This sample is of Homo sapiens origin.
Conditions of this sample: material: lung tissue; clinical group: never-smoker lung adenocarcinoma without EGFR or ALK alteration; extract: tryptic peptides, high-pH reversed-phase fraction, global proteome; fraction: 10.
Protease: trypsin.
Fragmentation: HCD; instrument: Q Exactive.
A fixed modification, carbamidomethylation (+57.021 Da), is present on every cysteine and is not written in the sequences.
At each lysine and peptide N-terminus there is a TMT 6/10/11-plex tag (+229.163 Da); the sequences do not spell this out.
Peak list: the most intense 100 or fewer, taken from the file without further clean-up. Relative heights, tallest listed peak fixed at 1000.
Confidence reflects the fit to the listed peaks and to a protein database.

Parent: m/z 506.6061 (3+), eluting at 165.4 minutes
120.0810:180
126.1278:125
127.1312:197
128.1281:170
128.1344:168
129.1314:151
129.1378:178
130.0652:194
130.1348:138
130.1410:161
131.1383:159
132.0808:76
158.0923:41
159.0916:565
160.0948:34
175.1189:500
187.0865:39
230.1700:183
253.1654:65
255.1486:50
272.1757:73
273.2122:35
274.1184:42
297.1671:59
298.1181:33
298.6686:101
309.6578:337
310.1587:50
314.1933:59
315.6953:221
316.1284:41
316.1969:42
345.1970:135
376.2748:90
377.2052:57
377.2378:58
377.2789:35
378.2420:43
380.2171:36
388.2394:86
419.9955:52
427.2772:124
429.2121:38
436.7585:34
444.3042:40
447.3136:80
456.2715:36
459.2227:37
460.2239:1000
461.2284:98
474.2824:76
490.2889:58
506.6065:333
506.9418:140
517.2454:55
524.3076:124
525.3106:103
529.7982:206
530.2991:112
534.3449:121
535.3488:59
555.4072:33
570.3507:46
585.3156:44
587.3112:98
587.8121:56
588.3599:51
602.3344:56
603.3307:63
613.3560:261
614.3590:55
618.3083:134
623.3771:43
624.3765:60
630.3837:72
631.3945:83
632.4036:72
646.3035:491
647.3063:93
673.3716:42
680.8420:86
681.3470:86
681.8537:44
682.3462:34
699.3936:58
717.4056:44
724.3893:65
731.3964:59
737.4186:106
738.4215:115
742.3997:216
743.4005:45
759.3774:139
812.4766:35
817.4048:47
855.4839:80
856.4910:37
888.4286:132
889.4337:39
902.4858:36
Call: DDWLEWLRR, probability 99%
Mods: only the fixed ones; Mass error: -1.6 ppm; Bonds covered: 7 of 8; From protein: Serine/threonine-protein kinase mTOR (MTOR, P42345); Protein's organism: Homo sapiens; Neutral mass: 1516.796 Da
Fragment matches:
460.22: b2
159.09: Imm-W
175.12: y1
646.30: b3
506.61: parent^3
613.36: y4-17
315.70: y4^2
742.40: y5-17
529.80: y7^2
127.13: reporter ion
230.17: tag ion
129.14: reporter ion
128.13: reporter ion
128.13: reporter ion
130.14: reporter ion
131.14: reporter ion
129.13: reporter ion
506.94: parent^3 isotope
130.13: reporter ion
345.20: b1
618.31: a3
888.43: b5
126.13: reporter ion
427.28: y3-17
530.30: y7^2 isotope
587.31: y8^2
461.23: b2 isotope
647.31: b3 isotope
855.48: y6-17
630.38: y4
314.19: y2-17
587.81: y8^2 isotope
614.36: y4-17 isotope
743.40: y5-17 isotope
585.32: int EWLR
316.20: y4^2 isotope
316.13: int EW
158.09: y1-17
444.30: y3
889.43: b5 isotope
429.21: int WLE
856.49: y6-17 isotope
456.27: int WLR
380.22: y5^2
160.09: Imm-W isotope
436.76: y6^2
298.12: int EW-18
Likely co-fragmented peptide: FFVNFPSAK, 3+, precursor 505.63. Ions: y1 376.27, y2 447.31, b2 524.31, y3 534.34, b3 623.38, y4 631.39, b4 737.42